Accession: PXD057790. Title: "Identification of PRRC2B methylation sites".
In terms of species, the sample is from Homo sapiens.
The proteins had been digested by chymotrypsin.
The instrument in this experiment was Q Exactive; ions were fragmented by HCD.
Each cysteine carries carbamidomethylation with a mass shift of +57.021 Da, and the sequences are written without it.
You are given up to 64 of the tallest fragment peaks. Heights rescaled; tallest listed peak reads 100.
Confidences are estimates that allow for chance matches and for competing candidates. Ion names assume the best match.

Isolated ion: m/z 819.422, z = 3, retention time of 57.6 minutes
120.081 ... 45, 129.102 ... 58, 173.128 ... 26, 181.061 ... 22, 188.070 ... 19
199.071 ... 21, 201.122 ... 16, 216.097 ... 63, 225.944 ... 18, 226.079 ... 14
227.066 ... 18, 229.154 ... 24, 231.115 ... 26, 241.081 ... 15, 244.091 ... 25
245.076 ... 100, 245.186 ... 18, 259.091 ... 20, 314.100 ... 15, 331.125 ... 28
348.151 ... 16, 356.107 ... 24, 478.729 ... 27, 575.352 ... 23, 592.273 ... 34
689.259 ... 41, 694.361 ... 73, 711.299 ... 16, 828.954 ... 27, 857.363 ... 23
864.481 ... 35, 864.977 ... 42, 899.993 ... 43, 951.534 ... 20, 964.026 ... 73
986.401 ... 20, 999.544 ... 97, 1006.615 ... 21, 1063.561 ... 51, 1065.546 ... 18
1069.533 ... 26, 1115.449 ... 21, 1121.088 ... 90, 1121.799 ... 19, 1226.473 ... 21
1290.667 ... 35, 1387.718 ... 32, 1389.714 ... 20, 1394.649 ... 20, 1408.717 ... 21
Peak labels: 575.352 (y(5)); 1065.546 (y(9)); 1290.667 (y(11)); 1387.718 (y(12)); 694.361 (y(12)++); 828.954 (y(14)++); 864.481 (y(15)++); 899.993 (y(16)++); 964.026 (y(17)++); 999.544 (y(18)++); 1063.561 (y(19)++); 1121.088 (y(20)++); 216.097 (b(2)); 331.125 (b(3)); 478.729 (b(9)++); 1069.533 (b(10)); 201.122 (y(2)-H2O); 199.071 (b(2)-NH3); 314.100 (b(3)-NH3); 711.299 (b(7)-H2O); 244.091 (int. QD); 120.081 (Imm-F); 864.977 (y(15)++ isotope)
Top candidate: SQDQAQAARLPPQDFLDRLSSL
Reliability: very high
Alternatives: none in contention
Modifications: none; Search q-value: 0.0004; Organism: Homo sapiens; Precursor neutral mass: 2455.244 Da; Order taken from the database: S1-Q2, P12-Q13, D14-D17, R18-L22